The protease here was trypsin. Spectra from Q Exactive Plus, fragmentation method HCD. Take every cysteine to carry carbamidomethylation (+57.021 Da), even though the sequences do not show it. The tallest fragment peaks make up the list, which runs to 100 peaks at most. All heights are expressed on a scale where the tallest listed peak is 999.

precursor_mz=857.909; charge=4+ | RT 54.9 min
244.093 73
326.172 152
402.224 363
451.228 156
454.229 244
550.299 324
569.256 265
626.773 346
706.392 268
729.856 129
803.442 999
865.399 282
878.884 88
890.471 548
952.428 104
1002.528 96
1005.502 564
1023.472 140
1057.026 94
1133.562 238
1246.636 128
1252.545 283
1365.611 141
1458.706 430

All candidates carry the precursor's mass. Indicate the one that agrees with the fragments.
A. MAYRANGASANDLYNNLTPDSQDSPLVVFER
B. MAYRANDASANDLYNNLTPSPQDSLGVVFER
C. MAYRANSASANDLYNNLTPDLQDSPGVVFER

C, peptide MAYRANSASANDLYNNLTPDLQDSPGVVFER.

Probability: 99%
Annotation: [(451.23, "y3 +FER"), (550.30, "y4 +V"), (706.39, "y6 +GV"), (803.44, "y7 +P"), (402.22, "y7^2+"), (890.47, "y8 +S"), (1005.50, "y9 +D"), (1133.56, "y10 +Q"), (1246.64, "y11 +L"), (1458.71, "y13 +PD"), (729.86, "y13^2+"), (865.40, "b8"), (952.43, "b9 +S"), (1023.47, "b10 +A"), (569.26, "b11^2+ +N"), (1252.55, "b12 +D"), (626.77, "b12^2+"), (1365.61, "b13 +L"), (878.88, "b16^2+ +YNN"), (244.09, "QD internal"), (326.17, "PDL internal"), (454.23, "PDLQ internal")]